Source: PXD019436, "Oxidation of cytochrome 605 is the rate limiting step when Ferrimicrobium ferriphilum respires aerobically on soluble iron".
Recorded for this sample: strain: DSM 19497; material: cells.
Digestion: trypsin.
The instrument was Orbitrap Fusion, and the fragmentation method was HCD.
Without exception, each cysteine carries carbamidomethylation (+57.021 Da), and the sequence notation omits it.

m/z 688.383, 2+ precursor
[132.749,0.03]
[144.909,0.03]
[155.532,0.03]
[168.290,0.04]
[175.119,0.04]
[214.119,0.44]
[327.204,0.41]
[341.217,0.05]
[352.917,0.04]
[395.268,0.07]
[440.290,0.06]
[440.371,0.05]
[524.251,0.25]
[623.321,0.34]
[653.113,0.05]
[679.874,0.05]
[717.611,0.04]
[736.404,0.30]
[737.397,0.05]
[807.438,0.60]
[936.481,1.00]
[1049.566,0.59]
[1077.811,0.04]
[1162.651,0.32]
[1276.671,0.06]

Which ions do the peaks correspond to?
y1 at 175.119 | b2 at 214.119 | b3 at 327.204 | int. NLL at 341.217 | b4 at 440.290 | y4 at 524.251 | y5 at 623.321 | parent-NH3++ at 679.874 | y6 at 736.404 | y7 at 807.438 | y8 at 936.481 | y9 at 1049.566 | y10 at 1162.651 | y11 at 1276.671

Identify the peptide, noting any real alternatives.
- VNLLQ[Deamidated]ALVSFDR (confidence 0.99)

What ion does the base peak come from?
The ion y8 gives the peak at m/z 936.481; it corresponds to the last 8 residues (QALVSFDR), charge 1+.

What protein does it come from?
Putative multidrug export ATP-binding/permease protein (FEAC_07500, A0A0D8FXD9), residues 316 to 327.

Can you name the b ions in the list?
b2, b3 and b4.

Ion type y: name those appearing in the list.
y1, y4, y5, y6, y7, y8, y9, y10 and y11.